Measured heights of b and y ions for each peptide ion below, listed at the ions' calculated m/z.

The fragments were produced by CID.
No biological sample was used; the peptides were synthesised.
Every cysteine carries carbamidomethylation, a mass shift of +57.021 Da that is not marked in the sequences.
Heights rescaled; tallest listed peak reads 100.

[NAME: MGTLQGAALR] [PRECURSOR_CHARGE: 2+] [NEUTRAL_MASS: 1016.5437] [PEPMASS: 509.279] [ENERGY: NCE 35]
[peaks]
(175.119, 5) "y1"; (189.069, 3) "b2"; (244.153, 2) "y5++"; (288.203, 8) "y2"
(290.117, 13) "b3"; (308.182, 3) "y6++"; (359.240, 20) "y3"; (364.724, 3) "y7++"
(403.201, 15) "b4"; (415.248, 8) "y8++"; (430.277, 12) "y4"; (443.759, 7) "y9++"
(487.299, 100) "y5"; (531.260, 23) "b5"; (588.281, 3) "b6"; (615.357, 56) "y6"
(659.318, 5) "b7"; (728.441, 20) "y7"; (730.355, 5) "b8"; (829.489, 6) "y8"
(843.439, 5) "b9"; (886.510, 12) "y9"
$$$$

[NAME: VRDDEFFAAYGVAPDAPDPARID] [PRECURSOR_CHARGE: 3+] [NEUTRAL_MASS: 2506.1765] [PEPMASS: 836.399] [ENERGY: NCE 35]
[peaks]
(247.129, 2) "y2"; (256.177, 1) "b2"; (286.164, 1) "y5++"; (308.140, 1) "b5++"
(371.204, 1) "b3"; (381.674, 1) "b6++"; (392.203, 2) "y7++"; (403.230, 4) "y3"
(427.722, 3) "y8++"; (455.209, 1) "b7++"; (474.267, 1) "y4"; (485.235, 1) "y9++"
(486.231, 1) "b4"; (526.246, 2) "b9++"; (533.762, 36) "y10++"; (569.280, 19) "y11++"
(571.320, 16) "y5"; (607.777, 4) "b10++"; (615.273, 1) "b5"; (636.288, 16) "b11++"
(685.822, 49) "b12++"; (686.347, 49) "y6"; (721.341, 100) "b13++"; (728.857, 8) "y14++"
(762.342, 2) "b6"; (764.376, 4) "y15++"; (769.867, 14) "b14++"; (783.400, 26) "y7"
(799.894, 6) "y16++"; (827.381, 6) "b15++"; (854.437, 11) "y8"; (862.899, 8) "b16++"
(873.428, 2) "y17++"; (909.410, 2) "b7"; (911.426, 1) "b17++"; (946.963, 1) "y18++"
(968.939, 6) "b18++"; (969.464, 14) "y9"; (980.447, 4) "b8"; (1011.484, 1) "y19++"
(1017.466, 1) "b19++"; (1051.484, 9) "b9"; (1052.984, 11) "b20++"; (1066.516, 84) "y10"
(1126.511, 1) "y21++"; (1131.035, 37) "b21++"; (1137.553, 22) "y11"; (1187.577, 1) "b22++"
(1204.561, 1) "y22++"; (1214.548, 7) "b10"; (1236.622, 2) "y12"; (1271.569, 5) "b11"
(1293.643, 4) "y13"; (1370.638, 10) "b12"; (1441.675, 19) "b13"; (1456.707, 1) "y14"
(1538.727, 1) "b14"; (1598.781, 1) "y16"; (1653.754, 1) "b15"; (1724.792, 1) "b16"
$$$$

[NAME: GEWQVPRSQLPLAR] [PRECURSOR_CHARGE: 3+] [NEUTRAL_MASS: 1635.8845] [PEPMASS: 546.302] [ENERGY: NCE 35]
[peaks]
(175.119, 1) "y1"; (180.124, 1) "y3++"; (187.071, 3) "b2"; (228.650, 1) "y4++"
(246.156, 1) "y2"; (285.192, 1) "y5++"; (359.240, 1) "y3"; (373.151, 5) "b3"
(392.737, 1) "y7++"; (427.219, 1) "b7++"; (456.293, 10) "y4"; (470.735, 3) "b8++"
(470.788, 3) "y8++"; (501.209, 4) "b4"; (519.314, 100) "y9++"; (534.765, 14) "b9++"
(568.849, 19) "y10++"; (569.377, 20) "y5"; (591.307, 11) "b10++"; (600.278, 18) "b5"
(632.878, 35) "y11++"; (639.833, 1) "b11++"; (696.375, 1) "b12++"; (697.330, 1) "b6"
(697.436, 1) "y6"; (725.917, 53) "y12++"; (731.894, 1) "b13++"; (784.468, 1) "y7"
(853.432, 1) "b7"; (940.464, 1) "b8"; (940.569, 1) "y8"; (1068.522, 1) "b9"
(1181.606, 1) "b10"
$$$$

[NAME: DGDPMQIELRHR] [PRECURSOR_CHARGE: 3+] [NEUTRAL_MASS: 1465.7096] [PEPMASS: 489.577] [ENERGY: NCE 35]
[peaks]
(173.056, 4) "b2"; (175.119, 1) "y1"; (234.643, 1) "y3++"; (288.083, 21) "b3"
(291.185, 2) "y4++"; (312.178, 1) "y2"; (355.706, 2) "y5++"; (385.135, 1) "b4"
(412.248, 4) "y6++"; (468.279, 1) "y3"; (476.278, 6) "y7++"; (516.176, 1) "b5"
(541.798, 4) "y8++"; (578.277, 1) "b10++"; (581.363, 1) "y4"; (590.324, 100) "y9++"
(644.234, 1) "b6"; (646.806, 1) "b11++"; (647.838, 18) "y10++"; (676.349, 2) "y11++"
(710.406, 1) "y5"; (757.319, 1) "b7"; (823.490, 1) "y6"; (886.361, 1) "b8"
(951.548, 1) "y7"; (999.445, 1) "b9"
$$$$

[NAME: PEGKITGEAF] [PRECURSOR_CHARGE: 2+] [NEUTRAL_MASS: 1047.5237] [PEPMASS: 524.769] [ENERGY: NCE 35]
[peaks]
(166.086, 13) "y1"; (227.103, 18) "b2"; (237.123, 18) "y2"; (284.124, 3) "b3"
(342.190, 2) "b7++"; (366.166, 2) "y3"; (383.211, 1) "y7++"; (406.711, 13) "b8++"
(411.721, 1) "y8++"; (412.219, 14) "b4"; (423.187, 4) "y4"; (442.230, 100) "b9++"
(476.243, 1) "y9++"; (525.303, 1) "b5"; (626.351, 15) "b6"; (637.319, 4) "y6"
(683.372, 5) "b7"; (765.414, 2) "y7"; (812.415, 37) "b8"; (822.436, 74) "y8"
(883.452, 31) "b9"; (951.478, 24) "y9"
$$$$

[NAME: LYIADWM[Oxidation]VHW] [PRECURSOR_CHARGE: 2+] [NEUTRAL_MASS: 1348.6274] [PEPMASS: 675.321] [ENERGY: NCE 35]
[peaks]
(205.097, 2) "y1"; (277.155, 60) "b2"; (342.156, 12) "y2"; (390.239, 29) "b3"
(441.224, 9) "y3"; (445.187, 2) "y6++"; (461.276, 14) "b4"; (480.705, 1) "y7++"
(537.247, 60) "y8++"; (573.276, 12) "b9++"; (576.303, 18) "b5"; (588.260, 21) "y4"
(618.779, 14) "y9++"; (762.382, 10) "b6"; (774.339, 38) "y5"; (889.366, 63) "y6"
(909.417, 7) "b7"; (960.403, 100) "y7"; (1008.486, 10) "b8"; (1073.487, 77) "y8"
(1145.545, 5) "b9"; (1236.551, 2) "y9"
$$$$

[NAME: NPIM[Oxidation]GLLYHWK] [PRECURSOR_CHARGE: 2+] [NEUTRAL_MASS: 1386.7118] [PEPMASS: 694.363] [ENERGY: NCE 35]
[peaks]
(212.103, 3) "b2"; (325.187, 19) "b3"; (333.192, 30) "y2"; (373.703, 2) "y5++"
(430.245, 2) "y6++"; (458.756, 2) "y7++"; (470.251, 33) "y3"; (472.222, 18) "b4"
(528.271, 13) "b9++"; (529.244, 9) "b5"; (532.273, 8) "y8++"; (588.815, 48) "y9++"
(621.310, 20) "b10++"; (633.314, 54) "y4"; (637.342, 100) "y10++"; (642.328, 27) "b6"
(746.398, 35) "y5"; (755.412, 29) "b7"; (859.482, 12) "y6"; (916.504, 93) "y7"
(918.475, 27) "b8"; (1055.534, 47) "b9"; (1063.539, 96) "y8"; (1176.623, 21) "y9"
(1241.614, 15) "b10"; (1273.676, 1) "y10"
$$$$

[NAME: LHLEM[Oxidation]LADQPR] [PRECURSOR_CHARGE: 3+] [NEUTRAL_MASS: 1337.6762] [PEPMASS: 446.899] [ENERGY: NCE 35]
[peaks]
(126.079, 1) "b2++"; (175.119, 1) "y1"; (182.621, 1) "b3++"; (200.619, 1) "y3++"
(247.142, 1) "b4++"; (251.150, 1) "b2"; (258.132, 3) "y4++"; (272.172, 8) "y2"
(293.651, 7) "y5++"; (320.660, 7) "b5++"; (350.193, 4) "y6++"; (364.234, 4) "b3"
(377.202, 25) "b6++"; (400.230, 7) "y3"; (412.720, 100) "b7++"; (423.711, 1) "y7++"
(470.234, 9) "b8++"; (488.232, 1) "y8++"; (493.277, 1) "b4"; (515.257, 73) "y4"
(534.263, 9) "b9++"; (544.774, 1) "y9++"; (582.790, 1) "b10++"; (586.294, 18) "y5"
(613.303, 1) "y10++"; (640.312, 9) "b5"; (699.378, 3) "y6"; (753.396, 11) "b6"
(824.433, 2) "b7"; (846.414, 1) "y7"; (939.460, 1) "b8"; (1067.519, 1) "b9"
$$$$

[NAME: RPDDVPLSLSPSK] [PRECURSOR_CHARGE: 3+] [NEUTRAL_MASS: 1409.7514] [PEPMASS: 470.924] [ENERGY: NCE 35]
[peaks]
(147.113, 10) "y1"; (185.098, 2) "b3++"; (209.618, 1) "y4++"; (234.145, 1) "y2"
(254.161, 2) "b2"; (266.160, 1) "y5++"; (292.145, 6) "b5++"; (309.676, 1) "y6++"
(331.198, 2) "y3"; (340.672, 75) "b6++"; (366.219, 1) "y7++"; (369.188, 4) "b3"
(397.214, 26) "b7++"; (414.745, 47) "y8++"; (418.230, 6) "y4"; (440.730, 22) "b8++"
(464.279, 3) "y9++"; (484.215, 19) "b4"; (497.272, 3) "b9++"; (521.793, 1) "y10++"
(531.314, 7) "y5"; (540.788, 1) "b10++"; (579.306, 1) "y11++"; (583.283, 100) "b5"
(589.314, 3) "b11++"; (618.346, 33) "y6"; (632.830, 38) "b12++"; (680.336, 1) "b6"
(731.430, 7) "y7"; (793.420, 7) "b7"; (828.483, 5) "y8"; (880.452, 1) "b8"
(993.536, 1) "b9"
$$$$

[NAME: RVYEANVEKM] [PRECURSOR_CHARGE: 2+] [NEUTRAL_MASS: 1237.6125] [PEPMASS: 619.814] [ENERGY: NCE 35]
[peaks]
(256.177, 1) "b2"; (278.153, 14) "y2"; (310.164, 1) "b5++"; (346.176, 1) "y6++"
(367.185, 1) "b6++"; (407.196, 5) "y3"; (416.719, 3) "b7++"; (419.240, 3) "b3"
(481.241, 1) "b8++"; (492.229, 1) "y8++"; (506.264, 3) "y4"; (541.763, 1) "y9++"
(545.288, 1) "b9++"; (548.283, 16) "b4"; (620.307, 1) "y5"; (691.344, 5) "y6"
(733.363, 23) "b6"; (820.387, 1) "y7"; (832.431, 43) "b7"; (961.474, 100) "b8"
(983.450, 1) "y8"; (1082.519, 1) "y9"; (1089.569, 6) "b9"
$$$$